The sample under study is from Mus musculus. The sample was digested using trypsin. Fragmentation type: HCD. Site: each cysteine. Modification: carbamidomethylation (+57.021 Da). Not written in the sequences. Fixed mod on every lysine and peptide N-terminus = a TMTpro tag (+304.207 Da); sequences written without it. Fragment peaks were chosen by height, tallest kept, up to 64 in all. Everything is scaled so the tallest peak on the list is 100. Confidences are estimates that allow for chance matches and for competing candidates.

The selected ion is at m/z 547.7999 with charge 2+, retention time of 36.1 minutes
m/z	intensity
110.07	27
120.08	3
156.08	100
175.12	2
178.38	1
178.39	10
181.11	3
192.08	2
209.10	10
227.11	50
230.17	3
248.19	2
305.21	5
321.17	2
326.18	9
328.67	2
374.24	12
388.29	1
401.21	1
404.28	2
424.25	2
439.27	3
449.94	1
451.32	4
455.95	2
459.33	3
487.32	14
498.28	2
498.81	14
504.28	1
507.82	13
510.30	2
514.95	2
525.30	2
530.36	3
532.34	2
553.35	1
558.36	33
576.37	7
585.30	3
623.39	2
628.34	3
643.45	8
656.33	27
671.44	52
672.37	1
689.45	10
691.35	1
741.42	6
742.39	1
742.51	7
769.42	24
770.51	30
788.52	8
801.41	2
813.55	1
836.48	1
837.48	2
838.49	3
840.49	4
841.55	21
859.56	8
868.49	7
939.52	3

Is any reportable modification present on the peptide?
Yes. Modification entry: phosphorylation on S1.

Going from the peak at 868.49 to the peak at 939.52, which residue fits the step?
gap=71.03; residue=alanine (A); residue mass=71.04

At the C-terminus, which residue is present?
Histidine [H].

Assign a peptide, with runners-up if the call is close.
S[Phospho]LALVAH
Certainty: 99%
Could also be: none in contention

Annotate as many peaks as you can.
* 156.08 = y1
* 227.11 = y2
* 326.18 = y3
* 439.27 = y4
* 510.30 = y5
* 623.39 = y6
* 585.30 = b2
* 656.33 = b3
* 769.42 = b4
* 868.49 = b5
* 939.52 = b6
* 209.10 = y2-H2O
* 487.32 = b2-H3PO4
* 558.36 = b3-H3PO4
* 671.44 = b4-H3PO4
* 770.51 = b5-H3PO4
* 841.55 = b6-H3PO4
* 628.34 = a3
* 741.42 = a4
* 840.49 = a5
* 498.81 = precursor-H3PO4++
* 110.07 = H immonium
* 305.21 = whole tag

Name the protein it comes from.
DmX-like protein 1 (Dmxl1, Q6PNC0), residues 322 to 328.

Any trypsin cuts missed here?
None were missed.

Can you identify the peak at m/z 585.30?
The identity of the m/z 585.30 peak is b2: the first 2 residues (SL), charge 1+.

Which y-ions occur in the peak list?
y1, y2, y3, y4, y5 and y6.